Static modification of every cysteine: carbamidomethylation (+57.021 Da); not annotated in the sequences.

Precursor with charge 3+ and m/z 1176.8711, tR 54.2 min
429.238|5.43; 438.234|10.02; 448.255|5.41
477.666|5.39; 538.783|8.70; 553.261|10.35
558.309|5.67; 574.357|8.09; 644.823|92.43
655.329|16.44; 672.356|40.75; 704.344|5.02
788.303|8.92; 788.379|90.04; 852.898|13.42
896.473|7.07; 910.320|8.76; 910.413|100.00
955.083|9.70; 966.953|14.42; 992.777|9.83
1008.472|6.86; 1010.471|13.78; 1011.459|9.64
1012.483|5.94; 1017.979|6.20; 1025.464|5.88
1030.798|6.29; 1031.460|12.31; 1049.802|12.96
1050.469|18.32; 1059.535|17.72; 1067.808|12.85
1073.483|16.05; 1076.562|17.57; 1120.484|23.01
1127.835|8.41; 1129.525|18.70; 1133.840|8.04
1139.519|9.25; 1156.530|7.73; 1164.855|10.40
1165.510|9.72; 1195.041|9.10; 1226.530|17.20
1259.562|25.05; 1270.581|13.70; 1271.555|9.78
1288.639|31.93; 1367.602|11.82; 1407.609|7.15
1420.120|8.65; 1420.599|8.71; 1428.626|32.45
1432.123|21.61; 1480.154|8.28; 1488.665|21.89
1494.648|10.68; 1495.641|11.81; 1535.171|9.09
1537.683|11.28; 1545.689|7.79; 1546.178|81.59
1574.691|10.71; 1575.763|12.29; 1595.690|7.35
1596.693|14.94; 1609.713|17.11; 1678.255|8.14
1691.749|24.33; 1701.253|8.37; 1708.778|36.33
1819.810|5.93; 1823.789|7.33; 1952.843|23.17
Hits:
* FRRPDIQYPDATDEDITSHMESEELNGAYK selected as M+1: 99%
PTMs: none
Elemental formula: C151H227N41O55S
Calculated monoisotopic mass: 3526.5947 Da
Intensity explained: 75%
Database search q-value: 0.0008
Protein match: Osteopontin (SPP1, P10451)
Neutral mass: 3527.591 Da (M+1 peak)
Stretches of unproven order: F1-D5, I6-Y8, P9-D10, A11-D13, S22-E23, G27-A28, Y29-K30
Ion assignments:
438.234	y4
538.783	b8²⁺
644.823	b10²⁺
655.329	b5-NH3
672.356	b5
788.379	b13²⁺
852.898	b14²⁺
896.473	b7-NH3
910.413	b15²⁺
966.953	b16²⁺
1008.472	b17-H2O²⁺
1010.471	y9
1059.535	b8-NH3
1076.562	b8
1120.484	y20²⁺
1129.525	b19²⁺
1139.519	y10
1195.041	b20²⁺
1226.530	y22²⁺
1259.562	b21²⁺
1288.639	b10
1367.602	b23²⁺
1407.609	y12
1420.120	y25-NH3²⁺
1428.626	y25²⁺
1432.123	b24²⁺
1480.154	b25-NH3²⁺
1488.665	b25²⁺
1494.648	y13
1495.641	y13 13C
1545.689	b26²⁺
1546.178	b26²⁺ 13C
1575.763	b13
1595.690	y14
1596.693	y14 13C
1609.713	b28²⁺
1691.749	y15-NH3
1708.778	y15
1819.810	b15
1823.789	y16
1952.843	y17

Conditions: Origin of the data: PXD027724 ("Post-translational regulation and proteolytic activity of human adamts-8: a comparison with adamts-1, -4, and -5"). Source species: Homo sapiens. Recorded for this sample: material: recombinant osteopontin in vitro digest; treatment: ADAMTS8 digestion. Digestion enzyme: trypsin. The peptide ions were fragmented by CID; the mass spectrometer was Orbitrap Fusion Lumos.